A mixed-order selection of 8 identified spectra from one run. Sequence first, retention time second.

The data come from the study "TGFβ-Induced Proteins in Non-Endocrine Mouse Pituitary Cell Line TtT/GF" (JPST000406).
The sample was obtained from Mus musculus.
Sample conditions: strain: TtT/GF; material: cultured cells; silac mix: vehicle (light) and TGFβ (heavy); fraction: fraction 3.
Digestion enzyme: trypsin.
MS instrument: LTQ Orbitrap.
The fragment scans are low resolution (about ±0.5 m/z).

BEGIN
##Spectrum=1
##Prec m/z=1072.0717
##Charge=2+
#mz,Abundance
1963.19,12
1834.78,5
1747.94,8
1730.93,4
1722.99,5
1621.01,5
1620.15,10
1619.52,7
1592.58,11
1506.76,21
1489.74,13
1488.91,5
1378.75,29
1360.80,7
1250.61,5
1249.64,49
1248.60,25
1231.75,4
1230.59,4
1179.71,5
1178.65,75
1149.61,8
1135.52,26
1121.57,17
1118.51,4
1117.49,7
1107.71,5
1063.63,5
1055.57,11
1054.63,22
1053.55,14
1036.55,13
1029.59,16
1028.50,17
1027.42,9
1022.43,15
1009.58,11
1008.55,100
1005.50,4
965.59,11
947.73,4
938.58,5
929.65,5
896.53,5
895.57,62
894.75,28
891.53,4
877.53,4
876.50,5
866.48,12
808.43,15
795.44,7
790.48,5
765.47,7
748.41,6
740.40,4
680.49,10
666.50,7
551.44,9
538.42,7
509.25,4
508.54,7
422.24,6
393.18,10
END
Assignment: VPAQQLQEAGILSQEELQR[+6.0201]
Probability correct: 99%
Fragment ions:
m/z 422.24: y3 +LQR[+6.0201]
m/z 551.44: y4 +E
m/z 680.49: y5 +E
m/z 808.43: y6 +Q
m/z 895.57: y7 +S
m/z 1008.55: y8 +L
m/z 1121.57: y9 +I
m/z 1178.65: y10 +G
m/z 1249.64: y11 +A
m/z 1378.75: y12 +E
m/z 1506.76: y13 +Q
m/z 1620.15: y14 +L
m/z 1747.94: y15 +Q
m/z 938.58: y16^2 +Q
m/z 765.47: b7
m/z 894.75: b8 +E
m/z 965.59: b9 +A
m/z 1022.43: b10 +G
m/z 1135.52: b11 +I
m/z 1248.60: b12 +L
m/z 1592.58: b15 +SQE
m/z 1834.78: b17 +EL
m/z 1963.19: b18 +Q
m/z 790.48: y6-18
m/z 1360.80: y12-18
m/z 1488.91: y13-18
m/z 1489.74: y13-17
m/z 1730.93: y15-17
m/z 929.65: y16-18^2
m/z 748.41: b7-17
m/z 876.50: b8-18
m/z 1005.50: b10-17
m/z 1117.49: b11-18
m/z 1230.59: b12-18
m/z 866.48: a8
m/z 1107.71: a11
m/z 896.53: y7 M+1
m/z 1009.58: y8 M+1
m/z 1179.71: y10 M+1
m/z 1250.61: y11 M+1
m/z 1621.01: y14 M+1
Eluted at 64.2 min

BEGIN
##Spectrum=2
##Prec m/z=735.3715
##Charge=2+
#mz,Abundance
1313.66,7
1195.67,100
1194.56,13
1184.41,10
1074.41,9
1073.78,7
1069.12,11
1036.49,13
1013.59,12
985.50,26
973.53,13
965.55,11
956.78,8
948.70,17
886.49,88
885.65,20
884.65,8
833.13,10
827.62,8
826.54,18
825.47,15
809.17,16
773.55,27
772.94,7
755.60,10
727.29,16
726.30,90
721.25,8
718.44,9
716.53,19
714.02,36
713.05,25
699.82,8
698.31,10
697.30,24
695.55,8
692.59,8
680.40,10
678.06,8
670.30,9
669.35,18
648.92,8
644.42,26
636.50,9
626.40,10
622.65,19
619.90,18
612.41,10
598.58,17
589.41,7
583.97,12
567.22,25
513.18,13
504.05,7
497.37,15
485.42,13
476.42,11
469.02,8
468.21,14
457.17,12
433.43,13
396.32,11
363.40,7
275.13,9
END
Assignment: C[+57.0215]NPLVLEFTDAGK[+6.0201]
Probability correct: 99%
Fragment ions:
m/z 396.32: y4
m/z 497.37: y5 +T
m/z 644.42: y6 +F
m/z 773.55: y7 +E
m/z 886.49: y8 +L
m/z 985.50: y9 +V
m/z 1195.67: y11 +PL
m/z 598.58: y11^2
m/z 275.13: b2 +C[+57.0215]N
m/z 485.42: b4 +PL
m/z 697.30: b6 +VL
m/z 826.54: b7 +E
m/z 973.53: b8 +F
m/z 1074.41: b9 +T
m/z 626.40: y6-18
m/z 589.41: y11-18^2
m/z 468.21: b4-17
m/z 567.22: b5-17
m/z 680.40: b6-17
m/z 457.17: a4
m/z 726.30: precursor-18^2
m/z 698.31: b6 M+1
m/z 827.62: b7 M+1
Eluted at 70.2 min

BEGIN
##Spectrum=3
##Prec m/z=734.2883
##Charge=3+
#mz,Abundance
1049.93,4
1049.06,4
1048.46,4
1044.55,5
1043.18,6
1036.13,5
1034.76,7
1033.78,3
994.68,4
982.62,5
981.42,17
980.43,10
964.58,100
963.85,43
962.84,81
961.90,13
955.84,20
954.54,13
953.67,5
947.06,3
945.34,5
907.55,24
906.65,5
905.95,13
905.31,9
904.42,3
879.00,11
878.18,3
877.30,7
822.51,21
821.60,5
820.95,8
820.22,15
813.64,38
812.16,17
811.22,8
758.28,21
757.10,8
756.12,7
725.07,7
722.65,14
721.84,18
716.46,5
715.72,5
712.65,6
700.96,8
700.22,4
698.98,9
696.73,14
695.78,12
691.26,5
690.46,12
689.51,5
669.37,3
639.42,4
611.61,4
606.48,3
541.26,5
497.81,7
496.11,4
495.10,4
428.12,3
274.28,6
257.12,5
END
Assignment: LC[+57.0215]NGIQDC[+57.0215]MDGSDEGAHC[+57.0215]R[+6.0201]
Probability correct: 99%
Fragment ions:
m/z 606.48: y5
m/z 497.81: y9^2
m/z 700.96: y12^2 +C[+57.0215]MD
m/z 758.28: y13^2 +D
m/z 822.51: y14^2 +Q
m/z 879.00: y15^2 +I
m/z 907.55: y16^2 +G
m/z 964.58: y17^2 +N
m/z 1044.55: y18^2 +C[+57.0215]
m/z 696.73: y18^3
m/z 274.28: b2 +LC[+57.0215]
m/z 428.12: b4-17
m/z 541.26: b5-17
m/z 669.37: b6-17
m/z 813.64: y14-18^2 or y14-17^2
Eluted at 31.9 min

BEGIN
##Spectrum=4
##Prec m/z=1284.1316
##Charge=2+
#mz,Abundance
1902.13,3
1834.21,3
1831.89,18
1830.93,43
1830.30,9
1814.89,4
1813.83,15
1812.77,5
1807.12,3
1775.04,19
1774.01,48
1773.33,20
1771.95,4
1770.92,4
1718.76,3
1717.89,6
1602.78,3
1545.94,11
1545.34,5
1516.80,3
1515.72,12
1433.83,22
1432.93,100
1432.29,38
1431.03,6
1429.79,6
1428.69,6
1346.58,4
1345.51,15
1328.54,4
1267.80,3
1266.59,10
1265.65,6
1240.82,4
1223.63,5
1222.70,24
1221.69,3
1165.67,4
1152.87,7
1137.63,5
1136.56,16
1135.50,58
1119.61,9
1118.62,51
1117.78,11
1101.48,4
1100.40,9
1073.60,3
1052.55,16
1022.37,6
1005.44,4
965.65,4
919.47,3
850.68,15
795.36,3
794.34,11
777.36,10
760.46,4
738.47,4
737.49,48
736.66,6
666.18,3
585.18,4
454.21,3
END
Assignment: VYC[+57.0215]ENQPMLPIGLSDIPGEAMVK[+6.0201]
Probability correct: 99%
Fragment ions:
m/z 454.21: y4
m/z 737.49: y7 +PGE
m/z 850.68: y8 +I
m/z 965.65: y9 +D
m/z 1052.55: y10 +S
m/z 1165.67: y11 +L
m/z 1222.70: y12 +G
m/z 1432.93: y14 +PI
m/z 1545.94: y15 +L
m/z 1774.01: y17 +PM
m/z 1902.13: y18 +Q
m/z 666.18: b5
m/z 794.34: b6 +Q
m/z 1022.37: b8 +PM
m/z 1135.50: b9 +L
m/z 1345.51: b11 +PI
m/z 1515.72: b13 +GL
m/z 1602.78: b14 +S
m/z 1717.89: b15 +D
m/z 1830.93: b16 +I
m/z 777.36: b6-17
m/z 1005.44: b8-17
m/z 1118.62: b9-17
m/z 1812.77: b16-18
m/z 1813.83: b16-17
m/z 738.47: y7 M+1
m/z 795.36: b6 M+1
m/z 1119.61: b9-17 M+1
m/z 1136.56: b9 M+1
m/z 1223.63: y12 M+1
m/z 1346.58: b11 M+1
m/z 1433.83: y14 M+1
m/z 1516.80: b13 M+1
m/z 1718.76: b15 M+1
m/z 1775.04: y17 M+1
m/z 1814.89: b16-17 M+1
m/z 1831.89: b16 M+1
Eluted at 92.3 min

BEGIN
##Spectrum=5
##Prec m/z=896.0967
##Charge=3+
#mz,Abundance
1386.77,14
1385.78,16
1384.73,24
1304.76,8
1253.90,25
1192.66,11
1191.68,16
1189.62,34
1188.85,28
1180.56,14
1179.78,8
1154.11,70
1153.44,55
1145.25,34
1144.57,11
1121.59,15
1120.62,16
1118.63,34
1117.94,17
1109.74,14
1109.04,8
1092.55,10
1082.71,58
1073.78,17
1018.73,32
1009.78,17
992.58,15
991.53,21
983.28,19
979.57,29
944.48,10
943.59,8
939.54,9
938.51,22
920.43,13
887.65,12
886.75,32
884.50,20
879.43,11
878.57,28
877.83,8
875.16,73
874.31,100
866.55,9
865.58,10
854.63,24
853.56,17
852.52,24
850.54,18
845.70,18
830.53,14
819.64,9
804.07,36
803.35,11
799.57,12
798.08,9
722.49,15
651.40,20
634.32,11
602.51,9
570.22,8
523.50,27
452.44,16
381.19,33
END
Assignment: MAEIGEHVAPSEAANSLEQAQAAAER[+6.0201]
Probability correct: 99%
Fragment ions:
m/z 381.19: y3 +AER[+6.0201]
m/z 452.44: y4 +A
m/z 523.50: y5 +A
m/z 651.40: y6 +Q
m/z 722.49: y7 +A
m/z 850.54: y8 +Q
m/z 979.57: y9 +E
m/z 1092.55: y10 +L
m/z 1179.78: y11 +S
m/z 938.51: b9
m/z 798.08: b16^2
m/z 854.63: b17^2 +L
m/z 983.28: b19^2 +EQ
m/z 1018.73: b20^2 +A
m/z 1082.71: b21^2 +Q
m/z 1117.94: b22^2 +A
m/z 1153.44: b23^2 +A
m/z 1253.90: b25^2 +AE
m/z 920.43: b9-18
m/z 845.70: b17-18^2
m/z 1073.78: b21-18^2
m/z 1109.04: b22-18^2
m/z 1144.57: b23-18^2
m/z 939.54: b9 M+1
Eluted at 59.1 min

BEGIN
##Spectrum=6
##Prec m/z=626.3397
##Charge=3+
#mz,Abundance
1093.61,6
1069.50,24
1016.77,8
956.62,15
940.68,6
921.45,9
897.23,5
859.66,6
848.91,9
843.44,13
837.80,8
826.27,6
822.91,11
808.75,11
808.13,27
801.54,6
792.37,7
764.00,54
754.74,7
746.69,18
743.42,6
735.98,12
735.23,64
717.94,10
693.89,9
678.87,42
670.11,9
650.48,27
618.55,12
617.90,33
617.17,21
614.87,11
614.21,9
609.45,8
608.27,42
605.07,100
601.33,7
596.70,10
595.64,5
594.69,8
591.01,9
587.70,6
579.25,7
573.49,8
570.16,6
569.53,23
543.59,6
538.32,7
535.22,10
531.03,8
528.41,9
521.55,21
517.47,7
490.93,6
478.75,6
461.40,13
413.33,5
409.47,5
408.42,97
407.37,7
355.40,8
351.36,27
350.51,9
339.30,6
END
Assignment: TLEEQNQLLSAELGGLR[+6.0201]
Probability correct: 99%
Fragment ions:
m/z 351.36: y3 +GLR[+6.0201]
m/z 408.42: y4 +G
m/z 521.55: y5 +L
m/z 650.48: y6 +E
m/z 808.75: y8 +SA
m/z 921.45: y9 +L
m/z 461.40: y9^2
m/z 601.33: b5
m/z 843.44: b7 +NQ
m/z 956.62: b8 +L
m/z 478.75: b8^2
m/z 1069.50: b9 +L
m/z 678.87: b12^2 +SAE
m/z 735.23: b13^2 +L
m/z 764.00: b14^2 +G
m/z 848.91: b16^2 +GL
m/z 670.11: b12-18^2
m/z 409.47: y4 M+1
Eluted at 75.0 min

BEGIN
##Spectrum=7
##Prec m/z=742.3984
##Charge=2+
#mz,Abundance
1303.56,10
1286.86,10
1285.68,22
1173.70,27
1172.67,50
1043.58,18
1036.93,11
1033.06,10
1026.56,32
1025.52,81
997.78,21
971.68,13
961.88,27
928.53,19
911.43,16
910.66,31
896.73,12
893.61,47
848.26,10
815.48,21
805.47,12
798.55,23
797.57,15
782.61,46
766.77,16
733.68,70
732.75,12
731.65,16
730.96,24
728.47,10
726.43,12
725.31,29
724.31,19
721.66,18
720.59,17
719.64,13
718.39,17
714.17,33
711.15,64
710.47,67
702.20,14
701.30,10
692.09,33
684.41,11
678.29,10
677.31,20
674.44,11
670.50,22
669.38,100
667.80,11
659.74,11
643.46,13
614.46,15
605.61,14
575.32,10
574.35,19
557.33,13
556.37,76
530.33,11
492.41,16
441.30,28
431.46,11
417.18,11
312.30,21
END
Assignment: TPLFDQIIDM[+15.9949]LR[+6.0201]
Probability correct: 99%
Fragment ions:
m/z 556.37: y4
m/z 669.38: y5 +I
m/z 782.61: y6 +I
m/z 910.66: y7 +Q
m/z 1025.52: y8 +D
m/z 1172.67: y9 +F
m/z 643.46: y10^2 +L
m/z 692.09: y11^2 +P
m/z 312.30: b3 +TPL
m/z 574.35: b5 +FD
m/z 702.20: b6 +Q
m/z 815.48: b7 +I
m/z 928.53: b8 +I
m/z 1043.58: b9 +D
m/z 1303.56: b11 +M[+15.9949]L
m/z 684.41: b6-18
m/z 797.57: b7-18
m/z 798.55: b7-17
m/z 431.46: a4
m/z 441.30: y3 or b4-18
m/z 1285.68: y10 or b11-18
m/z 733.68: precursor-18^2
m/z 557.33: y4 M+1
m/z 670.50: y5 M+1
m/z 1026.56: y8 M+1
m/z 1173.70: y9 M+1
Eluted at 101.7 min

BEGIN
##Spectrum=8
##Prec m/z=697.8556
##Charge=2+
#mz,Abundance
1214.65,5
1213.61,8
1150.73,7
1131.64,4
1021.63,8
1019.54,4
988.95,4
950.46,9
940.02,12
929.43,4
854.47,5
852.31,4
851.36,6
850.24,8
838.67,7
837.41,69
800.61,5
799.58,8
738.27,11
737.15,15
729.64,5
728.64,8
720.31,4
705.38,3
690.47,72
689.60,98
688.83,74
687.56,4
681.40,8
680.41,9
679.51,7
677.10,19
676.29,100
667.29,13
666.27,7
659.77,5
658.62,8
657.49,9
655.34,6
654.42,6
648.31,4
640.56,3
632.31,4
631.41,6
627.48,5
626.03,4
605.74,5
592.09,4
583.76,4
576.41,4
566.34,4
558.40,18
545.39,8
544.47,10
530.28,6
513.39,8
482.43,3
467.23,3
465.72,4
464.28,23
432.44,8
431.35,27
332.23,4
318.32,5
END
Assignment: LMEALFPEGPER[+6.0201]
Probability correct: 99%
Fragment ions:
m/z 464.28: y4
m/z 837.41: y7 +FPE
m/z 950.46: y8 +L
m/z 1021.63: y9 +A
m/z 1150.73: y10 +E
m/z 558.40: b5
m/z 705.38: b6 +F
m/z 530.28: a5
m/z 688.83: precursor-18^2
Eluted at 64.8 min